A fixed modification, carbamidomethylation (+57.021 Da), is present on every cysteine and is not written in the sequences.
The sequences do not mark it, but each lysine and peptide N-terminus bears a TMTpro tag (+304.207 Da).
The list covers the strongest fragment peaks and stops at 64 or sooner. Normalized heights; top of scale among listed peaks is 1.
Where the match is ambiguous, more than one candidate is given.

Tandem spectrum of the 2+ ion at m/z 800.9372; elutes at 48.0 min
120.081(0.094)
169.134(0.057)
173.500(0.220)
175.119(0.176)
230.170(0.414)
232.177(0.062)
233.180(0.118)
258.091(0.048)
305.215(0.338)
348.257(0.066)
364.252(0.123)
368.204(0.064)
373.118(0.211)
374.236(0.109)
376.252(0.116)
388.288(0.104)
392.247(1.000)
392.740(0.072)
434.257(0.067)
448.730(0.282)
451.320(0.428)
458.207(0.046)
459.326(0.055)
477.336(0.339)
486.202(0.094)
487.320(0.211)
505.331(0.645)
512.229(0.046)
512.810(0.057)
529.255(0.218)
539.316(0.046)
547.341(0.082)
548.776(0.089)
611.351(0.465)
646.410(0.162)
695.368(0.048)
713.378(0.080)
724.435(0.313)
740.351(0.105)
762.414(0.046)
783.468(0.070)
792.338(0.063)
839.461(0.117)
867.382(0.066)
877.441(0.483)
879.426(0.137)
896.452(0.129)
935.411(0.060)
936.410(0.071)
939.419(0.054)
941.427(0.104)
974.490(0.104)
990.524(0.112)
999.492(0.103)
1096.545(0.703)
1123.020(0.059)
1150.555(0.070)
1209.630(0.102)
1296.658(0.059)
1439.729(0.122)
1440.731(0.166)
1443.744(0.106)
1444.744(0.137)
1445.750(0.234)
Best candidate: SLPCDICK
Confidence: confident
Modified residues: only the fixed ones | Molecular formula: C56[13C]14H119N13[15N]4O20S2 | Calculated mass: 1599.8610 Da | Precursor mass error: -0.7 ppm | Explained intensity: 56% | Backbone bonds with an ion: 7 of 7 | From protein: Prosaposin (Psap, P10960) | Neutral mass: 1599.860 Da | Residues the ladder does not order: none
Annotated peaks: 392.247 [b1], 1096.545 [y6], 505.331 [b2], 877.441 [b5], 611.351 [y2], 451.320 [y1], 477.336 [a2], 305.215 [tag ion], 724.435 [y3], 373.118 [int(PCD)], 487.320 [b2-H2O], 364.252 [a1], 839.461 [y4], 990.524 [b6], 999.492 [y5], 1209.630 [y7], 486.202 [int(LPCD)], 548.776 [y6(2+)], 1150.555 [b7], 258.091 [int(PC)], 762.414 [b4]
Apparently also in the isolation window: AYSSFNPVMSDPNRPPCR, 3+, precursor 800.39. Ions: 175.119 [y1], 529.255 [y4], 539.316 [b2], 713.378 [b4], 896.452 [y7], 974.490 [b6]

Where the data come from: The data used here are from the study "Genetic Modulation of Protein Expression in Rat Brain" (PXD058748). Taxon: Rattus norvegicus. The sample: material: whole brain. Cleaved with trypsin. MS/MS on Orbitrap Fusion, fragmentation by HCD.